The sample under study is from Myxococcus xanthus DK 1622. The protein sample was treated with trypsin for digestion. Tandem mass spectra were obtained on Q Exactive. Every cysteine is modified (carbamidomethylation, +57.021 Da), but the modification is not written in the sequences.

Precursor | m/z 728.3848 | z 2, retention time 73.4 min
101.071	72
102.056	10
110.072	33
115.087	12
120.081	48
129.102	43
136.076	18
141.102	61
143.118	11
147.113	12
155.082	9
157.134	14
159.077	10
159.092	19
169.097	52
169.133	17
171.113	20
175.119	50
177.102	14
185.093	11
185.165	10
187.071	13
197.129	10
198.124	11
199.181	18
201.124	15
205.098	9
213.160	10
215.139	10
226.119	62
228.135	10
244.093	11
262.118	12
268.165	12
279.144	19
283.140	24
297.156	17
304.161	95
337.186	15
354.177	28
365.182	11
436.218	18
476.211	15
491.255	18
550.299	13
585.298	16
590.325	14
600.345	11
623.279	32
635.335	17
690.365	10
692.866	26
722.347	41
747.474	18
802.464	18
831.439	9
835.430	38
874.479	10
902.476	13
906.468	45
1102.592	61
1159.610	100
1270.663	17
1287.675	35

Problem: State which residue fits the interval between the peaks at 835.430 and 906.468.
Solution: For a gap of 71.038, the match is alanine (A), with residue mass 71.037.

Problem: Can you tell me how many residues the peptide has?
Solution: It contains 14 residues.

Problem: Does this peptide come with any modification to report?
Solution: Nope.

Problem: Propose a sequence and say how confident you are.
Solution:
#1 APQGPVALVFGDER (prob. 0.99)

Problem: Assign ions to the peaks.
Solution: 1159.610 is y11 | 304.161 is y2 | 101.071 is immonium Q | 226.119 is PQ internal | 141.102 is a2 | 1102.592 is y10 | 169.097 is b2 | 175.119 is y1 | 120.081 is immonium F | 906.468 is y8 | 722.347 is y6 | 835.430 is y7 | 1287.675 is y12 | 623.279 is y5 | 354.177 is b4 | 692.866 is y13²⁺ | 283.140 is PQG internal | 171.113 is VA internal | 279.144 is b3-H2O | 169.133 is PV-CO internal | 297.156 is b3 | 635.335 is y12-H2O²⁺ | 476.211 is y4 | 177.102 is FG-CO internal | 550.299 is b6 | 268.165 is PVA internal | 143.118 is VA-CO internal | 198.124 is PQ-CO internal | 102.056 is immonium E | 213.160 is LV internal | 197.129 is PV internal | 185.165 is LV-CO internal | 205.098 is FG internal | 155.082 is GP internal

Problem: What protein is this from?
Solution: RNA methyltransferase, TrmH family (MXAN_2416, Q1D9N7), residues 103 to 116.

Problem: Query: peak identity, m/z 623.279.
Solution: At m/z 623.279 the ion is y5, which denotes the last 5 residues (FGDER), charge 1+.